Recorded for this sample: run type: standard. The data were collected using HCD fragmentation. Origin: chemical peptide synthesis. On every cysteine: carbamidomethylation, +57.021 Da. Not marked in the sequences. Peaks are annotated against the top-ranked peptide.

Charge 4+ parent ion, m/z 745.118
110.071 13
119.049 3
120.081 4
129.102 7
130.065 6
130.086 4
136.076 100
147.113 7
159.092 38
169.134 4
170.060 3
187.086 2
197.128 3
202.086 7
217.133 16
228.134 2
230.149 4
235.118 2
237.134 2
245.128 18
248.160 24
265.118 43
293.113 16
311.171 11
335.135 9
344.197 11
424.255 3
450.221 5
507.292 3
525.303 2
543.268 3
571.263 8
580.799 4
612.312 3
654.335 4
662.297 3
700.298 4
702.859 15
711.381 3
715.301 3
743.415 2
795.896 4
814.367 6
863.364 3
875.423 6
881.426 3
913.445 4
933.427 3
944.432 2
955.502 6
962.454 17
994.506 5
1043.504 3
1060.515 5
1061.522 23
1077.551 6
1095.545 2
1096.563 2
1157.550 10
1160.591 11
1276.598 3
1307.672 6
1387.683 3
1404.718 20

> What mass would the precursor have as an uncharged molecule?
The m/z less the proton mass (1.00728), all multiplied by 4, is 2976.443 Da.

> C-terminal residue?
Residue: lysine (K).

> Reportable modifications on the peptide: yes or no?
No, none to report.

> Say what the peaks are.
110.071: imm(H), 120.081: imm(F), 129.102: y1-H2O, 130.086: y1-NH3, 136.076: imm(Y), 147.113: y1, 159.092: imm(W), 169.134: int PV-CO, 197.128: int PV, 217.133: int PF-CO, 228.134: int NL, 230.149: y2-H2O, 235.118: int HP, 237.134: int VH, 245.128: int PF, 248.160: y2, 265.118: a2, 293.113: b2, 311.171: int PVN, 335.135: int NGY, 344.197: int PFV, 424.255: int PVNL, 450.221: y4, 525.303: int PVNLT, 580.799: y11^2, 654.335: y12^2, 662.297: y6, 702.859: y13^2, 711.381: int PVNLTW, 795.896: y14^2, 863.364: b7, 875.423: y8, 944.432: y9-H2O, 962.454: y9, 1043.504: y10-H2O, 1061.522: y10, 1160.591: y11, 1307.672: y12, 1404.718: y13

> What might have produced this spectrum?
YENGYVHPVNLTWPFVVSGRPDSDTK
Certainty: almost certain

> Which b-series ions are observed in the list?
b2 and b7.

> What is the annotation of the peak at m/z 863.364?
Peak at m/z 863.364, assigned b7: the first 7 residues (YENGYVH), charge 1+.